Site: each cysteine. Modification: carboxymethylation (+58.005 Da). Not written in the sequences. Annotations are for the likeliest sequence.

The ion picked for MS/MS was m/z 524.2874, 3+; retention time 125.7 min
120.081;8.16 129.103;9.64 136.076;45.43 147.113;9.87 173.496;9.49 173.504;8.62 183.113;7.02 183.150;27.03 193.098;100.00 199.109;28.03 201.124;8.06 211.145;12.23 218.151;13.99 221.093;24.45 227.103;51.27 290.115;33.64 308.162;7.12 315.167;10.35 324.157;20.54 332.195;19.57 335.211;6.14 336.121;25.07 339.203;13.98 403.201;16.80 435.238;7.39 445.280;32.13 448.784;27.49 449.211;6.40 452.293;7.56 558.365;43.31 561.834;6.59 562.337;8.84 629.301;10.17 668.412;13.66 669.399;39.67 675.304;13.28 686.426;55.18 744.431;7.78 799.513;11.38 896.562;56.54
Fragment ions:
- 147.11: y1
- 218.15: y2
- 332.20: y3
- 445.28: y4
- 558.37: y5
- 686.43: y6
- 799.51: y7
- 896.56: y8
- 448.78: y8 2+
- 561.83: y10 2+
- 221.09: b2
- 336.12: b3
- 449.21: b4
- 675.30: b6
- 129.10: y1-H2O
- 201.12: y2-NH3
- 315.17: y3-NH3
- 669.40: y6-NH3
- 193.10: a2
- 183.15: int. LP-CO
- 199.11: int. PE-CO
- 211.15: int. LP
- 227.10: int. PE
- 324.16: int. PEP
- 339.20: int. PIQ
- 452.29: int. PIQL
- 136.08: immonium Y
- 562.34: y10 2+ isotope
Sequence: GYS[Formyl]LPEPIQLLNAK
ID confidence: 0.60
Alternative assignments: [Formyl]-GYSLPEPIQLLNAK [0.25]
Species: Escherichia coli
Observed mass: 1569.840 Da

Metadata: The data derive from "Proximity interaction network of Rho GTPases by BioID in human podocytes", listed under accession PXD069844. The sample is from Homo sapiens. Recorded for this sample: material: immortalized podocytes, streptavidin pulldown; treatment: BioID bait Cdc42; genotype: wild type. enzyme=trypsin. Recorded on Orbitrap Fusion.